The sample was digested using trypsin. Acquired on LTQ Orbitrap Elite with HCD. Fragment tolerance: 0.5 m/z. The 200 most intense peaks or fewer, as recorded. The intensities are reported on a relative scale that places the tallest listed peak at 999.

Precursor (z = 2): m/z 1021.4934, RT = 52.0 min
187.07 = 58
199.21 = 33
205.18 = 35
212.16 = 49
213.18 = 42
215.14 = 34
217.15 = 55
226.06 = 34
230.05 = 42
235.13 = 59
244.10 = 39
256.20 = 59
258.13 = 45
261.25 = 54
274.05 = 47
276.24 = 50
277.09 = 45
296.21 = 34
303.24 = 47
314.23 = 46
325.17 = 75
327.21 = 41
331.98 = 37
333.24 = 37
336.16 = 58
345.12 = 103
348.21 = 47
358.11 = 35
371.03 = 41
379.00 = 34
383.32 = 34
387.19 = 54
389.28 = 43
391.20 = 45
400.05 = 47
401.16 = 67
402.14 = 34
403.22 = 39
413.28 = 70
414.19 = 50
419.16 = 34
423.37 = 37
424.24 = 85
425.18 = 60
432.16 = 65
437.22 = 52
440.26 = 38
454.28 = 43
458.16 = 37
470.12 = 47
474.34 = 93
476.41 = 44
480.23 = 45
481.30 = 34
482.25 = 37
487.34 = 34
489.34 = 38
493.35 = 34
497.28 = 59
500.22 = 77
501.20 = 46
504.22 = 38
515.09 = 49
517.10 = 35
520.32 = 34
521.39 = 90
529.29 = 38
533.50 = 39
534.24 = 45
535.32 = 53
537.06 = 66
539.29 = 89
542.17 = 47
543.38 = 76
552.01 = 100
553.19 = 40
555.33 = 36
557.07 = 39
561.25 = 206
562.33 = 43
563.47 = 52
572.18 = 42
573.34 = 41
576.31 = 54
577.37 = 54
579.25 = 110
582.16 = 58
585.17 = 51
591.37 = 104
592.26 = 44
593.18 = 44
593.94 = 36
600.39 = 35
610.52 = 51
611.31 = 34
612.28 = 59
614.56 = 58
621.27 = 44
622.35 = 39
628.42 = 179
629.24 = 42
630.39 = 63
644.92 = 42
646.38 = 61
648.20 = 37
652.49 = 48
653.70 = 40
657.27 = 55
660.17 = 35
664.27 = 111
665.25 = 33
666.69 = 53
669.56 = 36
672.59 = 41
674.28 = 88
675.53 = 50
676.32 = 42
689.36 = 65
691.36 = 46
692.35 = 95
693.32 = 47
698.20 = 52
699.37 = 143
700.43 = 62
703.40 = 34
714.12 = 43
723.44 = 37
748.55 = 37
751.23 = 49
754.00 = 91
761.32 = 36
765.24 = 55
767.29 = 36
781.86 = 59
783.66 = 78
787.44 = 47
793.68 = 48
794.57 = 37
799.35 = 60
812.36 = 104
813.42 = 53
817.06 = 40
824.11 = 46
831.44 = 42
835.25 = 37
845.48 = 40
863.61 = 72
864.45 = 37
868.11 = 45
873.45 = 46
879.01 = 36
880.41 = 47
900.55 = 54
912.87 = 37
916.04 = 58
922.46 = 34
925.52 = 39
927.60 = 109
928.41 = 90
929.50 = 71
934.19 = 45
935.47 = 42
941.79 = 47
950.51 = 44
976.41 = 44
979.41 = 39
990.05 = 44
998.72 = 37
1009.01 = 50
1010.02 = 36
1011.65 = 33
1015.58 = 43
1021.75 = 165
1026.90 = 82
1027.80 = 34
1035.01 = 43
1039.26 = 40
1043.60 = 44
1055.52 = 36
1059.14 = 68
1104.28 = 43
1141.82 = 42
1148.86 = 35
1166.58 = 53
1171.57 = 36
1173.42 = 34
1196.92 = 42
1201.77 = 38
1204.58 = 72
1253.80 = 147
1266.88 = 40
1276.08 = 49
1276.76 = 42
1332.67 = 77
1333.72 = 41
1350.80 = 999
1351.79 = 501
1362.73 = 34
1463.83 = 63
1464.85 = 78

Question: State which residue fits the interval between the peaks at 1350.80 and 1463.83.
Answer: Spacing 113.03 -> leucine or isoleucine (L/I), residue mass 113.08.

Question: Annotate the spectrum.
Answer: 276.24 = y2 +EK, 423.37 = y3 +F, 552.01 = y4 +E, 699.37 = y5 +F, 812.36 = y6 +I, 927.60 = y7 +D, 1253.80 = y11, 1350.80 = y12 +P, 1463.83 = y13 +L, 244.10 = b3 +AGD, 345.12 = b4 +T, 432.16 = b5 +S, 579.25 = b6 +M(+15.99), 692.35 = b7 +L, 327.21 = b4-H2O, 561.25 = b6-H2O, 674.28 = b7-H2O, 664.27 = a7, 553.19 = y4 iso1, 562.33 = b6-H2O iso1, 693.32 = b7 iso1, 700.43 = y5 iso1, 813.42 = y6 iso1, 1351.79 = y12 iso1

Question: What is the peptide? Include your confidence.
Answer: AGDTSM(+15.99)LPGGLVDIFEFEK
Chance of being right: 99%